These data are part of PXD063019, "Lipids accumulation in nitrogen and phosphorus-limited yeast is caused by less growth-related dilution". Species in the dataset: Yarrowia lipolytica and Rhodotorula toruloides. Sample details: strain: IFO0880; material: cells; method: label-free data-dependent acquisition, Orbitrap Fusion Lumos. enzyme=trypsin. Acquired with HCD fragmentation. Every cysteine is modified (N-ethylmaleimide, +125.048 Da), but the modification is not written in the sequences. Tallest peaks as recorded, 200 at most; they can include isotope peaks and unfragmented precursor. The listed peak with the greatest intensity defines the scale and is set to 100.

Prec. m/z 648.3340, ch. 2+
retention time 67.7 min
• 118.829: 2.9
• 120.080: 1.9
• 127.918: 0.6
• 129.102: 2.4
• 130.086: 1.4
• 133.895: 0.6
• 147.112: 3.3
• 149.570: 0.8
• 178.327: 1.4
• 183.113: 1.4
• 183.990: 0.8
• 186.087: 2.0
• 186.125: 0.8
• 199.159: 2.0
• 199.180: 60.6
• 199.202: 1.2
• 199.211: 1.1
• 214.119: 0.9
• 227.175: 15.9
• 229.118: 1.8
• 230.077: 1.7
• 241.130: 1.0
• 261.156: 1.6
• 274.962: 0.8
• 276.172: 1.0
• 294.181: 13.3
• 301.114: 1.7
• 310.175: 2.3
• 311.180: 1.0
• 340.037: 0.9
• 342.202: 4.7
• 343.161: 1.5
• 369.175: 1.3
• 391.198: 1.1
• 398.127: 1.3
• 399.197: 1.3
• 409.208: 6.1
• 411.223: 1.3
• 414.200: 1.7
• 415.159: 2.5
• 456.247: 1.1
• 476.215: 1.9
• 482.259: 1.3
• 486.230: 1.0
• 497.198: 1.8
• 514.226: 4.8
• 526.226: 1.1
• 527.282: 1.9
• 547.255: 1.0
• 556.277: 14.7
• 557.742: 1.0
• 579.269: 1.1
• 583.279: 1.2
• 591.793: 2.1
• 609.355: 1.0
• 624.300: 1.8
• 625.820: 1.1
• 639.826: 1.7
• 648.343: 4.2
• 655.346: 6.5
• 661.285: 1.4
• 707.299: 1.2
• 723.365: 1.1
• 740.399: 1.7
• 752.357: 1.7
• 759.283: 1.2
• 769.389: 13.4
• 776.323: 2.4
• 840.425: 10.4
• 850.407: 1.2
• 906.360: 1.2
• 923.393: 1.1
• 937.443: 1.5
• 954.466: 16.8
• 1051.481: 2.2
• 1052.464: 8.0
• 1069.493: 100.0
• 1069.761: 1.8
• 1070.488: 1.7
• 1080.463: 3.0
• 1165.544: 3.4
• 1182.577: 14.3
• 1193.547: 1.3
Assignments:
y1 +K 147.112
y2 +F 294.181
y3 +D 409.208
y4 +F 556.277
y5 +V 655.346
y6 +N 769.389
y7 +A 840.425
y8 +N 954.466
y9 +D 1069.493
y10 +I 1182.577
y10^2+ 591.793
b2 +II 227.175
b3 +D 342.202
b4 +N 456.247
b5 +A 527.282
b7 +NV 740.399
y1-H2O 129.102
y1-NH3 130.086
y2-H2O 276.172
y3-H2O 391.198
y6-NH3 752.357
y8-NH3 937.443
y9-H2O 1051.481
y9-NH3 1052.464
y10-NH3 1165.544
y10-NH3^2+ 583.279
b6-NH3 624.300
b7-NH3 723.365
a2 199.180
parent-NH3^2+ 639.826
int NA 186.087
int NV-CO 186.125
int NV 214.119
int ID 229.118
int DN 230.077
int DNA 301.114
int IDN 343.161
int NANV 399.197
int IDNA 414.200
int DNAN 415.159
int NVFD 476.215
imm F 120.080
y9 M+1 1070.488
Suggested sequence: IIDNANVFDFK (prob. 99%)
Formula: C60H90N14O18 | Intensity explained: 85% | Order taken from the database: none